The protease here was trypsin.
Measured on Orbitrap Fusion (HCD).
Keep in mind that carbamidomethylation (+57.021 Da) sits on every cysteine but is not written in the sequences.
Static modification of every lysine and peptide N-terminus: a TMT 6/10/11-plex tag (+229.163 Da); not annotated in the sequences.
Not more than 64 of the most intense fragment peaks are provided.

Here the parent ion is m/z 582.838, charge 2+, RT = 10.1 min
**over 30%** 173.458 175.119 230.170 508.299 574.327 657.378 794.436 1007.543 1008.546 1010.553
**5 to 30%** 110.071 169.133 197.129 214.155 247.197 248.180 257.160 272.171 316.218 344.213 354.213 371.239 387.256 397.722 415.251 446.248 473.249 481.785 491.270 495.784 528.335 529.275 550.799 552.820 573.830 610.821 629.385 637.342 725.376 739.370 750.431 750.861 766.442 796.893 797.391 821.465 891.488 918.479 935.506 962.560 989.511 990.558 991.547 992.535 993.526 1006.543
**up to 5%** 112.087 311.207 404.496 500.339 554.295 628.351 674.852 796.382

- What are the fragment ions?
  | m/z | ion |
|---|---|
| 175.12 | y1 |
| 371.24 | y3 |
| 508.30 | y4 |
| 637.34 | y5 |
| 750.43 | y6 |
| 821.47 | y7 |
| 344.21 | b1 |
| 415.25 | b2 |
| 528.34 | b3 |
| 657.38 | b4 |
| 794.44 | b5 |
| 397.72 | b5++ |
| 891.49 | b6 |
| 446.25 | b6++ |
| 990.56 | b7 |
| 495.78 | b7++ |
| 257.16 | y2-NH3 |
| 354.21 | y3-NH3 |
| 491.27 | y4-NH3 |
| 316.22 | a1 |
| 387.26 | a2 |
| 500.34 | a3 |
| 629.39 | a4 |
| 766.44 | a5 |
| 962.56 | a7 |
| 573.83 | precursor-H2O++ |
| 574.33 | precursor-NH3++ |
| 169.13 | int. PV-CO |
| 197.13 | int. PV |
| 110.07 | imm. H |
| 112.09 | imm. R-NH3 |
| 230.17 | tag ion |

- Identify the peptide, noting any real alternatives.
  1. NAIEHPVR (very high, 99%)

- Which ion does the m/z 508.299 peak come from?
  m/z 508.299 represents y4, namely the last 4 residues (HPVR), charge 1+.